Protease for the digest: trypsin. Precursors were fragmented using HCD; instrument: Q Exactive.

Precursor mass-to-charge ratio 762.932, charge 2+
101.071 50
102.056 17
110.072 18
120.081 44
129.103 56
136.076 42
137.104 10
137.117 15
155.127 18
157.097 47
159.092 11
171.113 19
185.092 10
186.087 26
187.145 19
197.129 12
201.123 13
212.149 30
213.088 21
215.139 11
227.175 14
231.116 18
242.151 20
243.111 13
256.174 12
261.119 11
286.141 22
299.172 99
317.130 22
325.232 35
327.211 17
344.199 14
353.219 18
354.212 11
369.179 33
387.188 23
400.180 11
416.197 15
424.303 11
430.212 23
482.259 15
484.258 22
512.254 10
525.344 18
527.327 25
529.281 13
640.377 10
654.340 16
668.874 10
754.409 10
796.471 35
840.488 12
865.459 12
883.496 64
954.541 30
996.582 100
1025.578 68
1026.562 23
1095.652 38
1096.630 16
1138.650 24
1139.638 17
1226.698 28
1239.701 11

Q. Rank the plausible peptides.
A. LGQMVLSGVDTVLGK(+8) [0.99]

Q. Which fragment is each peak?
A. y1 155.127, y2 212.149, y3 325.232, y4 424.303, y5 525.344, y6 640.377, y8 796.471, y9 883.496, y10 996.582, y11 1095.652, y12 1226.698, b2 171.113, b3 299.172, b4 430.212, b5 529.281, y1-H2O 137.117, y13-H2O 2+ 668.874, b5-NH3 512.254, GQM internal 317.130, MVL internal 344.199, GQMV internal 416.197, immonium Q 101.071

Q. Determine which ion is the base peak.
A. The peak at m/z 996.582 is the ion y10, which here means the last 10 residues (LSGVDTVLGK), charge 1+.